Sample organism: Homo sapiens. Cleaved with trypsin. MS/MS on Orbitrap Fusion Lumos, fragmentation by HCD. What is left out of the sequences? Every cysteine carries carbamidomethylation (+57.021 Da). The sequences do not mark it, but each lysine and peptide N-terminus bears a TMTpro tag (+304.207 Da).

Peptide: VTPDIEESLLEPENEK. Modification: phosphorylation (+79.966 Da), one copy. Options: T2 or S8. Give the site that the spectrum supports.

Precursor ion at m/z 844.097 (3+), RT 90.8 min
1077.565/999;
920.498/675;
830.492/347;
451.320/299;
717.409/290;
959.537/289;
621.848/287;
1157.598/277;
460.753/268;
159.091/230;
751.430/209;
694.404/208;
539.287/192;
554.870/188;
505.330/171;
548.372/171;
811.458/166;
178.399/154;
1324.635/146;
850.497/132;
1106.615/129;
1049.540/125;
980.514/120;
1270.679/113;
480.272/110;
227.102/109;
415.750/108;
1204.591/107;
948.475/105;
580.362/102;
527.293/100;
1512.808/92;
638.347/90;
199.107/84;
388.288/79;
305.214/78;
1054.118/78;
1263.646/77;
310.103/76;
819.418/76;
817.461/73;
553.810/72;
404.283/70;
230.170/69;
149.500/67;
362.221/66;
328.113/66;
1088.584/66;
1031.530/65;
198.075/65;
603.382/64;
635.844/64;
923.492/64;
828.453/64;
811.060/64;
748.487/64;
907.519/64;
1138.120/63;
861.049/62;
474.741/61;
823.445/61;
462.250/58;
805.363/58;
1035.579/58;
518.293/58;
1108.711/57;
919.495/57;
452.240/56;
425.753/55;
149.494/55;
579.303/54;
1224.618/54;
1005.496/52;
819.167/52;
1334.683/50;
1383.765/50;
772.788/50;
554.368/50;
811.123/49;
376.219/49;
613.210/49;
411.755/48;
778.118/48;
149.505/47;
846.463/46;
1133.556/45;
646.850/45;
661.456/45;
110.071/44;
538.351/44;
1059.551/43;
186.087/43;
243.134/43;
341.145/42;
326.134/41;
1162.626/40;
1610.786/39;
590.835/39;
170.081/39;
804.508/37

With the modification on S8 there is a fit to b_4 at 717.409, b_5 at 830.492 and b_6 at 959.537; with it on T2 there is not. The position is S8, as in VTPDIEES[Phospho]LLEPENEK.

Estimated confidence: firm
Peak labels: 305.214 -> cleaved tag, 341.145 -> PEN internal, 404.283 -> b_1, 451.320 -> y_1, 452.240 -> y_5-NH3²⁺, 460.753 -> y_5²⁺, 505.330 -> b_2, 580.362 -> y_2, 694.404 -> y_3, 717.409 -> b_4, 823.445 -> y_4, 830.492 -> b_5, 920.498 -> y_5, 959.537 -> b_6, 1031.530 -> y_6-H2O, 1049.540 -> y_6, 1088.584 -> b_7, 1157.598 -> b_8-H3PO4, 1162.626 -> y_7, 1270.679 -> b_9-H3PO4, 1383.765 -> b_10-H3PO4, 1512.808 -> b_11-H3PO4, 1610.786 -> b_11